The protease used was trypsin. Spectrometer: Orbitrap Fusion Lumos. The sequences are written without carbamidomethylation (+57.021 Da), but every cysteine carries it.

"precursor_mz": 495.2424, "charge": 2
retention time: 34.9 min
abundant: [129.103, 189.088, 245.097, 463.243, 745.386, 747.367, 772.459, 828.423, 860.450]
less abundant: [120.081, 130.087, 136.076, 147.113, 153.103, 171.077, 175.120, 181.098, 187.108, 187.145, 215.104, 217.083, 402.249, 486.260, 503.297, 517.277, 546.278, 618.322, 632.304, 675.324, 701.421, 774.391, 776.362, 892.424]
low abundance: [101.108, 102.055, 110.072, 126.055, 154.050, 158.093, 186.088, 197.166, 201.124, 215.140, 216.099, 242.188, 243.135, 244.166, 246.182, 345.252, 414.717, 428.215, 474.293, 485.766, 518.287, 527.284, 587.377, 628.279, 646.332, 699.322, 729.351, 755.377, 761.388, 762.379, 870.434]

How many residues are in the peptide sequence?
8 residues in total.

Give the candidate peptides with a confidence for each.
PM(ox)LDDLNR [99%]

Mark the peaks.
- y1-NH3, 158.093
- y1, 175.120
- b2-CH4SO, 181.098
- b2, 245.097
- y3, 402.249
- precursor-CH4SO++, 463.243
- y4, 517.277
- y5, 632.304
- y6, 745.386
- y7-CH4SO, 828.423
- y7, 892.424

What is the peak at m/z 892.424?
m/z 892.424 corresponds to y7, i.e. the last 7 residues (MLDDLNR), charge 1+.

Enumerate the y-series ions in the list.
y1, y3, y4, y5, y6 and y7.

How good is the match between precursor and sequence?
theoretical_mz=495.2397; error=+5.5 ppm.

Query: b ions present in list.
b2.